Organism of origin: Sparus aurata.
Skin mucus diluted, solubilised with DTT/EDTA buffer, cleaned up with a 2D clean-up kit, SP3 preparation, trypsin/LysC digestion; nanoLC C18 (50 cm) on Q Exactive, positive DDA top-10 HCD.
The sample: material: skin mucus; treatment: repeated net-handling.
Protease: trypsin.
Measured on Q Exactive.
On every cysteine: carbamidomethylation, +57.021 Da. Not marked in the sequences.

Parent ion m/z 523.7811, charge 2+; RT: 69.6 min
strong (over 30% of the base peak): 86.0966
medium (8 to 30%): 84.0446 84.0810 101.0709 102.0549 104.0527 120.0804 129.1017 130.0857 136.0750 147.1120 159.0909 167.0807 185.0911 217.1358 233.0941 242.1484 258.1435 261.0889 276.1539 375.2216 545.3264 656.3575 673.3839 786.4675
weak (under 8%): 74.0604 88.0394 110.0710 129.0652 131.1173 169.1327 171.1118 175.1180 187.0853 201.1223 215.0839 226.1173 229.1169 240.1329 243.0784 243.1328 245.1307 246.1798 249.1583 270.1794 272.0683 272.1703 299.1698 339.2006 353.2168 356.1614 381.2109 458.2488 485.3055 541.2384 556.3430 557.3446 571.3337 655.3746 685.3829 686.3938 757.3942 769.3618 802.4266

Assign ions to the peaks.
84.0446: imm(E-18); 84.0810: imm(K-17); 86.0966: imm(L/I); 101.0709: imm(Q); 102.0549: a1; 104.0527: imm(M); 129.1017: y1-18; 130.0857: y1-17; 147.1120: y1; 171.1118: int GL; 201.1223: int VE-28; 217.1358: int ML-28; 229.1169: int VE; 233.0941: a2; 242.1484: int LQ; 243.0784: b2-18; 245.1307: int ML; 258.1435: y2-18; 261.0889: b2; 270.1794: int GLV; 276.1539: y2; 299.1698: int LQG; 356.1614: b3-18; 375.2216: y3; 541.2384: b5-18; 545.3264: y5; 655.3746: y6-18; 656.3575: y6-17; 673.3839: y6; 786.4675: y7

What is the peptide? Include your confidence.
EMLQGLVEK (confidence 99%)

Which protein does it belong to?
Neutral alpha-glucosidase AB (GANAB, A0A671WPC5), residues 460 to 468.

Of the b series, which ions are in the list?
b2.

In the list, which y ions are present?
y1, y2, y3, y5, y6 and y7.